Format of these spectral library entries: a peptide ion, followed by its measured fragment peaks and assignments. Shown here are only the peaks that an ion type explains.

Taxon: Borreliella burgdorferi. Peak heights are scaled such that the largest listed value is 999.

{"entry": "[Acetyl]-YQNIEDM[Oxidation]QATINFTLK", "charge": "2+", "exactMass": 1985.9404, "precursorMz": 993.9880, "mz": [129.102, 130.086, 136.076, 147.113, 260.197, 361.245, 508.314, 622.358, 735.443, 836.491, 907.528, 1018.561, 1035.584, 1233.649, 1362.693, 1475.780, 1589.818], "I": [256, 161, 973, 327, 268, 278, 187, 410, 172, 999, 200, 627, 166, 437, 864, 142, 344], "label": ["y1-18", "y1-17", "imm. Y", "y1", "y2", "y3", "y4", "y5", "y6", "y7", "y8", "y9-17", "y9", "y11-64", "y12-64", "y13-64", "y14-64"]}
Confidence: 0.90